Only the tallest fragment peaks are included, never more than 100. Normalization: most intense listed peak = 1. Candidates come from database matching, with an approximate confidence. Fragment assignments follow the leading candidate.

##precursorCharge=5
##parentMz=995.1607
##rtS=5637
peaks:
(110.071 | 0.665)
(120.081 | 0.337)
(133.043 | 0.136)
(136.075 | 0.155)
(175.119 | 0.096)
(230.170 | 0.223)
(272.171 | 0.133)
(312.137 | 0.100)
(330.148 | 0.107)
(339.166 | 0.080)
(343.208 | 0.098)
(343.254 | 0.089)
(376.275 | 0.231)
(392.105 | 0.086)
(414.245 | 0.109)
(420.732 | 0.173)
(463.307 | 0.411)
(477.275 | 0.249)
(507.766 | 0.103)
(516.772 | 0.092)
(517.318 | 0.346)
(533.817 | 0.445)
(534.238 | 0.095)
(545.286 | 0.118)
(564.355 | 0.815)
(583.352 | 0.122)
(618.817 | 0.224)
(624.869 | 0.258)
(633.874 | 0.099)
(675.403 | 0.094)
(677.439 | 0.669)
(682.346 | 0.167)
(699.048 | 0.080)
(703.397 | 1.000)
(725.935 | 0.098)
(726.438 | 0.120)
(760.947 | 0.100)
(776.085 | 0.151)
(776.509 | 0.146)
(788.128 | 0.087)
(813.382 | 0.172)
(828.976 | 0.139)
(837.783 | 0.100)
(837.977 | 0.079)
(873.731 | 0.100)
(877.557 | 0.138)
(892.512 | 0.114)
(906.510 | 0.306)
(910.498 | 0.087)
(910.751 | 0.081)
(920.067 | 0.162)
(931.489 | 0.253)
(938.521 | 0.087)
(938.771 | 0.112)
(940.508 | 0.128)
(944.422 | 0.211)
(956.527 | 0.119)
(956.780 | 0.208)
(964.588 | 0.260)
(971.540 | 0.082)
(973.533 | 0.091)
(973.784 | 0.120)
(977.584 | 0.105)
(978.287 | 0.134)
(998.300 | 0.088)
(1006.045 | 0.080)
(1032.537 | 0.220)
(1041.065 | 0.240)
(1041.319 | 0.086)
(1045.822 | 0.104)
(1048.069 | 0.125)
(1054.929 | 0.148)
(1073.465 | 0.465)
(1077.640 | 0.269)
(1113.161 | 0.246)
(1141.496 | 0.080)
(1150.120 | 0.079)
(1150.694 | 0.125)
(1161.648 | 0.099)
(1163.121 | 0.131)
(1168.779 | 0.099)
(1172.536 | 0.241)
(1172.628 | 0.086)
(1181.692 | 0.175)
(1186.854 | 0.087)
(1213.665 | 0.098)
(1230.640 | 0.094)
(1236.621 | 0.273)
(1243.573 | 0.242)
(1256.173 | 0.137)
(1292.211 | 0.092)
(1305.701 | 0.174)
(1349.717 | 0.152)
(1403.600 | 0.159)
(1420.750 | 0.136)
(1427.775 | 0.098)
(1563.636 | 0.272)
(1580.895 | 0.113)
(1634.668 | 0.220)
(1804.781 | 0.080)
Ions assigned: {"376.275": "y1", "463.307": "y2", "564.355": "y3", "677.439": "y4", "776.509": "y5", "877.557": "y6", "964.588": "y7", "1150.694": "y9", "920.067": "y13^2", "977.584": "y14^2", "1077.640": "y16^2", "1113.161": "y17^2", "1181.692": "y18^2", "788.128": "y18^3", "1580.895": "y26^2", "343.254": "b1", "420.732": "b5^2", "477.275": "b6^2", "533.817": "b7^2", "583.352": "b8^2", "633.874": "b9^2", "725.935": "b11^2", "837.977": "b13^2", "906.510": "b14^2", "1048.069": "b17^2", "699.048": "b17^3", "1256.173": "b21^2", "837.783": "b21^3", "1305.701": "b22^2", "624.869": "b9-H2O^2", "828.976": "b13-H2O^2", "1163.121": "b19-H2O^2", "110.071": "Imm-H", "120.081": "Imm-F", "133.043": "Imm-C(cam)", "230.170": "tag ion", "726.438": "b11^2 iso1"}
Leading candidate: (tmt)-LLSHC(cam)LLVTLASHHPADFTPAVHASLDK(tmt)FLASVSTVLTSK(tmt), tentative / (tmt)-LLSHC(cam)LLVTLASHHPADFTPAVHASLDK(tmt)FIASVSTVLTSK(tmt), tentative
These differ only by I and L, which have the same mass.
Observed mass: 4970.767 Da
Likely interfering peptide: (tmt)-SSLWPMTFGLAC(cam)C(cam)AVEMMHMAAPR (3+), giving y1 175.119, y2 272.171, y3 343.208, y4 414.245, b3 517.318, y5 545.286, y6 682.346, b4 703.397, y7 813.382, b6 931.489, y8 944.422, b7 1032.537, y9 1073.465, y10 1172.536, b9 1236.621, y11 1243.573, b10 1349.717, y12 1403.600, b11 1420.750, y13 1563.636, y14 1634.668, y16 1804.781

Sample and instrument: This one is from Mus musculus. Recorded for this sample: strain: C57BL/6N; sex: male and female mixed in TMT set. Proteins were cut into peptides with trypsin. Instrument: Orbitrap Exploris 240; fragmentation: HCD.